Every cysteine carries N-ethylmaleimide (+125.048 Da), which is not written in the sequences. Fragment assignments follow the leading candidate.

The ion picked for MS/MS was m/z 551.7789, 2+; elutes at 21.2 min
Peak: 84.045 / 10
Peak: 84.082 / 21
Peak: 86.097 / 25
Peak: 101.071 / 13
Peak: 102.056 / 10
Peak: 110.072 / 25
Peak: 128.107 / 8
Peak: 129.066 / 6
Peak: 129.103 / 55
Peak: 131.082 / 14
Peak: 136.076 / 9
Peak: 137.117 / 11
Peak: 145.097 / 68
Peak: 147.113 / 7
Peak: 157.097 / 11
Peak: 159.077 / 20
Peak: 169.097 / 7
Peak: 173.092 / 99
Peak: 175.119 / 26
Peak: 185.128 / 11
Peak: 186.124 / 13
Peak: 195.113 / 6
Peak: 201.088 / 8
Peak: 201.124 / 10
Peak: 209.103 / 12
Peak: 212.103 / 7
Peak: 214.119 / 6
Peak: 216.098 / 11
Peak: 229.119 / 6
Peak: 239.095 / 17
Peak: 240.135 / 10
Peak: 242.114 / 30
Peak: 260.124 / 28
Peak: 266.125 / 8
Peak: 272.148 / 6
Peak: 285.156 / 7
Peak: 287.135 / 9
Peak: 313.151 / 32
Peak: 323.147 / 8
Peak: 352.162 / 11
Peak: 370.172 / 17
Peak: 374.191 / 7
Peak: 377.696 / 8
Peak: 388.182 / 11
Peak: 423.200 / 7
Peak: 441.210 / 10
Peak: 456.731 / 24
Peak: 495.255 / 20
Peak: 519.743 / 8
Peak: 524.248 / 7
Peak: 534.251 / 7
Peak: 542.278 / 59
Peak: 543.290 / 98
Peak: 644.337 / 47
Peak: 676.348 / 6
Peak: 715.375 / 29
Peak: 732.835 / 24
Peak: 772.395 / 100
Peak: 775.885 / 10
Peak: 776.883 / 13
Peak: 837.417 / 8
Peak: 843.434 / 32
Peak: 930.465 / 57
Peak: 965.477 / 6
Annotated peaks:
- 772.395: y8
- 173.092: b2
- 543.290: y5
- 145.097: a2
- 930.465: y10
- 129.103: internal GV-CO
- 644.337: y6
- 843.434: y9
- 313.151: b4-H2O
- 242.114: b3-H2O
- 715.375: y7
- 260.124: b3
- 175.119: y1
- 456.731: y10-H2O^2+
- 159.077: internal AS
- 370.172: b5-H2O
- 131.082: internal AS-CO
- 101.071: internal AG-CO
- 388.182: b5
- 216.098: internal SAG
- 157.097: internal GV
- 441.210: b6-H2O
- 287.135: internal ASAG
- 377.696: y8-H2O^2+
- 129.066: internal AG
Suggested sequence: TASAGATPGVDR (confidence 0.99)
Elemental formula: C44H75N15O18; Precursor error: +1.6 ppm; Explained intensity: 65%; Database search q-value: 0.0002; Protein match: Kelch domain-containing protein 10 homolog (slim, A1ZB86); Species: Drosophila melanogaster; Order taken from the database: T1-A2, P8-D11

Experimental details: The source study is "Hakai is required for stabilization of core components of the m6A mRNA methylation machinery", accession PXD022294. This sample is of Drosophila melanogaster origin. Sample conditions: strain: S2R+; material: cells; silac mix: Hakai knockdown (heavy) vs lacZ control knockdown (light), forward. Proteins were subjected to digestion with trypsin. Spectra were acquired by HCD fragmentation; the instrument was Q Exactive Plus.